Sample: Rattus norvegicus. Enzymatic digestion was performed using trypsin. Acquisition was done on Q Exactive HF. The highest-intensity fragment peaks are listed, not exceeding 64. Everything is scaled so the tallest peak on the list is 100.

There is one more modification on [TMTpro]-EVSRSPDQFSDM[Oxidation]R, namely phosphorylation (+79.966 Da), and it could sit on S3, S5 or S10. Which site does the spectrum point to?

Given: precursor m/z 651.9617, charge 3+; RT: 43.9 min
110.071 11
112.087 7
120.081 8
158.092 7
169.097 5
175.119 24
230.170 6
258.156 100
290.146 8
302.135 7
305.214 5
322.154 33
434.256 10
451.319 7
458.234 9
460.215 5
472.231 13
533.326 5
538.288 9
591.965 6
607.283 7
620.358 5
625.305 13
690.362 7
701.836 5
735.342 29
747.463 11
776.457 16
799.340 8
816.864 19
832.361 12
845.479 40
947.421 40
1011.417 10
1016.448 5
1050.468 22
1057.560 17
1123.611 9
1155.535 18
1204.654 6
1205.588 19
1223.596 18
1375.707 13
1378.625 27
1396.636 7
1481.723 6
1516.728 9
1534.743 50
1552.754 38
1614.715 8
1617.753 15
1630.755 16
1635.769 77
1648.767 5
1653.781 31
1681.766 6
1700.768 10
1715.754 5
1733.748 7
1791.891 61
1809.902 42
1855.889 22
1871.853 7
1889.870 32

The modification resides on S5; written in full, [TMTpro]-EVSRS[Phospho]PDQFSDM[Oxidation]R. The ion evidence from b3 at 620.358 and b4 at 776.457 matches a modified S5 and not a modification on S3. Agreement with b5^2 at 472.231, y8 at 1011.417 and b7 at 1155.535 is found for S5 but not for S10.

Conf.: very strong
Marked peaks: 175.119 = y1 | 322.154 = y2 | 799.340 = y6 | 1011.417 = y8 | 434.256 = b1 | 533.326 = b2 | 620.358 = b3 | 776.457 = b4 | 472.231 = b5^2 | 1155.535 = b7 | 816.864 = b11^2 | 158.092 = y1-17 | 258.156 = y2-64 | 460.215 = y4-64 | 607.283 = y5-64 | 735.342 = y6-64 | 947.421 = y8-64 | 845.479 = b5-98 | 1057.560 = b7-98 | 1534.743 = b11-98 | 1614.715 = b11-18 | 1681.766 = b12-98 | 1715.754 = b12-64 | 112.087 = Imm-R-17 | 120.081 = Imm-F | 305.214 = intact tag